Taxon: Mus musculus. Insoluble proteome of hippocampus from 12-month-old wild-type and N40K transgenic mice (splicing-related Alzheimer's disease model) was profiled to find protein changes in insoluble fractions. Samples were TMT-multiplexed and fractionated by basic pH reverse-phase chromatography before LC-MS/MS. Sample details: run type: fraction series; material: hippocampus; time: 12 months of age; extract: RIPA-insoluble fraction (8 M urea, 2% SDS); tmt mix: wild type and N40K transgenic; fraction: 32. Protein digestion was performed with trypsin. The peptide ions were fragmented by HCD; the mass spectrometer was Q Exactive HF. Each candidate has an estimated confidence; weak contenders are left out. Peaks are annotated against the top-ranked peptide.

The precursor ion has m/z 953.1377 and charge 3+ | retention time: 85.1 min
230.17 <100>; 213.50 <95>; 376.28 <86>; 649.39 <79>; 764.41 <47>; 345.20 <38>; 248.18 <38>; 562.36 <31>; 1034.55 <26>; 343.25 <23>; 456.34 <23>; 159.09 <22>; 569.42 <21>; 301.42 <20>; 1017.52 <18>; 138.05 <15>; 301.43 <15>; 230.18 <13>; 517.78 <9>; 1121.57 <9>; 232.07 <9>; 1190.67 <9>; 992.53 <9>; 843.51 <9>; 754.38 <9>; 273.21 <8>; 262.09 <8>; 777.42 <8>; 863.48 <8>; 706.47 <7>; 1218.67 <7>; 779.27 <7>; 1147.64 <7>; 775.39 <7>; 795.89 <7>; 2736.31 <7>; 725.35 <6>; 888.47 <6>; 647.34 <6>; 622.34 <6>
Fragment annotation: {"376.28": "y1", "562.36": "y2", "649.39": "y3", "764.41": "y4", "863.48": "y5", "992.53": "y6", "1121.57": "y7", "345.20": "b1", "1034.55": "b6", "517.78": "b6^2", "1147.64": "b7", "1218.67": "b8", "754.38": "b10^2", "647.34": "b3-17", "775.39": "b4-17", "888.47": "b5-17", "1017.52": "b6-17", "795.89": "b11-18^2", "1190.67": "a8", "232.07": "int(AC[+57.0215])", "159.09": "immonium W", "230.17": "intact tag"}
Putative peptide: [+229.1629]-DYRQLELAC[+57.0215]ETQEEVDSWK[+229.1629]
ID confidence: 0.90
Other possibilities: n/a
Elemental formula: C118[13C]8H195N29[15N]2O42S; Theoretical neutral mass: 2856.4006 Da; Precursor error: -3.3 ppm; Bonds covered: 12 of 18; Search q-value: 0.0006; Taxon: Mus musculus; Precursor neutral mass: 2856.391 Da; Stretches of unproven order: Y2-E6, C9-E10, T11-Q12